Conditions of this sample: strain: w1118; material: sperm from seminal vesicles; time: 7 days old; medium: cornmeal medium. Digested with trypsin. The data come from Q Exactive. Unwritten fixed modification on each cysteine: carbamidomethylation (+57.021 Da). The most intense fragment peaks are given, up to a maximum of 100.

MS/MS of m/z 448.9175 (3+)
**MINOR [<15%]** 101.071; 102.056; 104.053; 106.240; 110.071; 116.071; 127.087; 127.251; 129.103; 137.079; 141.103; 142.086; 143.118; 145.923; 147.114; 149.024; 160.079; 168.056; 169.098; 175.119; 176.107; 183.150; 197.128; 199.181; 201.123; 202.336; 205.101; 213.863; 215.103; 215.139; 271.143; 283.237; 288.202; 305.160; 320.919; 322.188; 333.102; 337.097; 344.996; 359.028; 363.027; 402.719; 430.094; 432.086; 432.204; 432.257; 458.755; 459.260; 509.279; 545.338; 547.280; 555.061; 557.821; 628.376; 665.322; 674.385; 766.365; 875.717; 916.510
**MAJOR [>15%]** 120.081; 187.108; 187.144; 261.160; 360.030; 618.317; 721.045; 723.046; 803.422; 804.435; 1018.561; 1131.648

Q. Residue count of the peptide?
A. Length: 11 residues.

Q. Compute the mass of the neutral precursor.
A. That works out to 1343.731 Da: (m/z − 1.00728) × 3.

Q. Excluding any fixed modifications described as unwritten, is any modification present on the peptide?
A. No reportable modification.

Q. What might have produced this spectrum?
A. DVLTLEELKER (99%)

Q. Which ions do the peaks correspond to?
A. y(1) 175.119 | y(3) 432.257 | y(4) 545.338 | y(5) 674.385 | y(6) 803.422 | y(7) 916.510 | y(7) 2+ 458.755 | y(8) 2+ 509.279 | b(2) 215.103 | a(2) 187.108 | imm E 102.056